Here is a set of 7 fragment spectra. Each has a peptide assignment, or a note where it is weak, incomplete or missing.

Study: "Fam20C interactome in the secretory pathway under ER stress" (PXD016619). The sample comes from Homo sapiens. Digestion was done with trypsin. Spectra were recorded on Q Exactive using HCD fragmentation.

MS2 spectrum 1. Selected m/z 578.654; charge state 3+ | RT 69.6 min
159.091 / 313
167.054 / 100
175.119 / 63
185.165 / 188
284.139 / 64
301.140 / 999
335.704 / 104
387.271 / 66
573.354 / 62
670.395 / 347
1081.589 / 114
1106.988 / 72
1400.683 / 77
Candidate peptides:
* IVGGSAAPPGAWPWLVR - strong
Annotation: 175.12 -> y(1) | 387.27 -> y(3) | 573.35 -> y(4) | 670.40 -> y(5) | 335.70 -> y(5)^2 | 1081.59 -> y(9) | 185.17 -> a(2) | 284.14 -> internal WP | 159.09 -> immonium W

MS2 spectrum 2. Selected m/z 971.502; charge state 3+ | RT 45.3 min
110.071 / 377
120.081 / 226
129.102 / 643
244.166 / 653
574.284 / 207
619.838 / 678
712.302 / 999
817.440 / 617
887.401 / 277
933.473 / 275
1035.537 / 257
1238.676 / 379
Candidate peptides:
* (-17.03)-QTFTHNPLLQPGKDNPPNIPSSSSKPK - weak
Annotation: 244.17 -> y(2) | 817.44 -> y(8) | 1238.68 -> y(12) | 619.84 -> y(12)^2 | 712.30 -> b(6) | 1035.54 -> b(9) | 129.10 -> y(1)-H2O | 574.28 -> internal PSSSSK | 110.07 -> immonium H | 120.08 -> immonium F

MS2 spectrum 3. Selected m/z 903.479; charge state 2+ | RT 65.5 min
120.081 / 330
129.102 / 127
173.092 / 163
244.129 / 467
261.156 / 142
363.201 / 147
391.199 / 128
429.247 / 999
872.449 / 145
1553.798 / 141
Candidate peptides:
* TAAFVLAM(+15.99)LSQVEPANK - strong
Annotation: 261.16 -> y(2) | 429.25 -> y(4) | 872.45 -> y(8) | 173.09 -> b(2) | 244.13 -> b(3) | 391.20 -> b(4) | 129.10 -> y(1)-H2O | 363.20 -> a(4) | 120.08 -> immonium F

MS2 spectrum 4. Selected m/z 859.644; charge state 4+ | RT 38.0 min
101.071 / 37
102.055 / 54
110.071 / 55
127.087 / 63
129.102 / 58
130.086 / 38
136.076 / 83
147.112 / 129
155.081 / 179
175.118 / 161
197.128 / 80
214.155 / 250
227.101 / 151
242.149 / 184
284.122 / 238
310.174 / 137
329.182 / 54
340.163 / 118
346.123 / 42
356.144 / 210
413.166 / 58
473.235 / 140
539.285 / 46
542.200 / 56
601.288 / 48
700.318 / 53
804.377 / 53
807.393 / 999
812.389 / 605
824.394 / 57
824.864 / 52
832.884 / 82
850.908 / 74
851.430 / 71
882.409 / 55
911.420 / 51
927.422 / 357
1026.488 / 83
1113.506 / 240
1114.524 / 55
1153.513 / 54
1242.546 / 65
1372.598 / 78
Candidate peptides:
* QLSQATAAATNHTTDNGVGPEEESVDPNQYYK - strong
Annotation: 147.11 -> y(1) | 310.17 -> y(2) | 473.24 -> y(3) | 601.29 -> y(4) | 812.39 -> y(6) | 927.42 -> y(7) | 1026.49 -> y(8) | 1113.51 -> y(9) | 1242.55 -> y(10) | 242.15 -> b(2) | 329.18 -> b(3) | 129.10 -> y(1)-H2O | 130.09 -> y(1)-NH3 | 804.38 -> b(16)-H2O^2 | 832.88 -> b(17)-H2O^2 | 882.41 -> b(18)-H2O^2 | 911.42 -> b(19)-NH3^2 | 1153.51 -> b(23)-NH3^2 | 101.07 -> a(1) | 214.16 -> a(2) | 127.09 -> internal GP-CO | 155.08 -> internal GP | 227.10 -> internal PE | 284.12 -> internal GPE | 340.16 -> internal HTT | 346.12 -> internal EES | 356.14 -> internal PEE | 413.17 -> internal GPEE | 102.06 -> immonium E | 110.07 -> immonium H | 136.08 -> immonium Y

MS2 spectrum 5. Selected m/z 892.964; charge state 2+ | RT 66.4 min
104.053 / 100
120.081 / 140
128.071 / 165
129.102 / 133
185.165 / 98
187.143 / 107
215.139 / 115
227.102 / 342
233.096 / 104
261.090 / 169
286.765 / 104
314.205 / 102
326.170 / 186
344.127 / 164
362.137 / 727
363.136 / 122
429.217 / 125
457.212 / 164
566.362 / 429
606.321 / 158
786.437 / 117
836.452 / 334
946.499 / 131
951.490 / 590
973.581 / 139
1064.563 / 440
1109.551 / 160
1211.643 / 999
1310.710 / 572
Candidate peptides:
* METIVFLDKEVFASR - very strong
Annotation: 836.45 -> y(7) | 951.49 -> y(8) | 1064.56 -> y(9) | 1211.64 -> y(10) | 606.32 -> y(10)^2 | 1310.71 -> y(11) | 261.09 -> b(2) | 362.14 -> b(3) | 344.13 -> b(3)-H2O | 457.21 -> b(4)-H2O | 233.10 -> a(2) | 187.14 -> internal TI-CO | 215.14 -> internal TI | 314.21 -> internal TIV | 104.05 -> immonium M | 120.08 -> immonium F

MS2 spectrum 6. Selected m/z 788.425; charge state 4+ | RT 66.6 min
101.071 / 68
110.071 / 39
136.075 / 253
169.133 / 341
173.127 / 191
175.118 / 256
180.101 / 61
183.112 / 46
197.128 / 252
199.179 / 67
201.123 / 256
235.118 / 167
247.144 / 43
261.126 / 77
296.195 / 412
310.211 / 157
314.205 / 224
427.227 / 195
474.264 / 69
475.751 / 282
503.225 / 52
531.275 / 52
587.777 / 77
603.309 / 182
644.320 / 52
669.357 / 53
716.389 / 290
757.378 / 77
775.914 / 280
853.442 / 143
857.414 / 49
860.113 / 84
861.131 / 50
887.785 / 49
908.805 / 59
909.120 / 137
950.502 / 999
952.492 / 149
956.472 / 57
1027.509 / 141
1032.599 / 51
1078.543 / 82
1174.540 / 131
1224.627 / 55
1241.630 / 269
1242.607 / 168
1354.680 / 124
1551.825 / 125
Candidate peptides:
* LSLLM(+15.99)AESLRGDQVAPVLYQPHLEALDR - strong
Annotation: 175.12 -> y(1) | 474.26 -> y(4) | 603.31 -> y(5) | 716.39 -> y(6) | 853.44 -> y(7) | 427.23 -> y(7)^2 | 950.50 -> y(8) | 475.75 -> y(8)^2 | 1078.54 -> y(9) | 1241.63 -> y(10) | 1354.68 -> y(11) | 775.91 -> y(13)^2 | 908.81 -> y(24)^3 | 201.12 -> b(2) | 314.21 -> b(3) | 531.28 -> y(9)-NH3^2 | 183.11 -> b(2)-H2O | 296.20 -> b(3)-H2O | 173.13 -> a(2) | 169.13 -> internal PV-CO | 197.13 -> internal PV | 235.12 -> internal PH | 261.13 -> internal LM(+15.99) | 310.21 -> internal PVL | 101.07 -> immonium Q | 110.07 -> immonium H | 136.08 -> immonium Y

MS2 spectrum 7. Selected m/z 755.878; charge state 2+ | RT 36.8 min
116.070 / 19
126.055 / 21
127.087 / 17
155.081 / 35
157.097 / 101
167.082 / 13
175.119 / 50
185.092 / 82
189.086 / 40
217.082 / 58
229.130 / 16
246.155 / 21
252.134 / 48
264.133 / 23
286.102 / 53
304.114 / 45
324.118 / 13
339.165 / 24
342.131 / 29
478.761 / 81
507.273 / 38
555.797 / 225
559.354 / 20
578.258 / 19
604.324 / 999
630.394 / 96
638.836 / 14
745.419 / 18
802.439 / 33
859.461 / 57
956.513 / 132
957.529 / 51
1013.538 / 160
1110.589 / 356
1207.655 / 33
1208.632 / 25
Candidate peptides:
* SESPPGPGGDASLLAR - very strong
Annotation: 175.12 -> y(1) | 246.16 -> y(2) | 559.35 -> y(5) | 630.39 -> y(6) | 745.42 -> y(7) | 802.44 -> y(8) | 859.46 -> y(9) | 956.51 -> y(10) | 478.76 -> y(10)^2 | 1013.54 -> y(11) | 507.27 -> y(11)^2 | 1110.59 -> y(12) | 555.80 -> y(12)^2 | 604.32 -> y(13)^2 | 217.08 -> b(2) | 304.11 -> b(3) | 229.13 -> y(2)-NH3 | 638.84 -> y(14)-H2O^2 | 286.10 -> b(3)-H2O | 189.09 -> a(2) | 127.09 -> internal PG-CO | 155.08 -> internal PG | 157.10 -> internal SP-CO | 167.08 -> internal SP-H2O | 185.09 -> internal SP | 252.13 -> internal PPG | 339.17 -> internal SPPG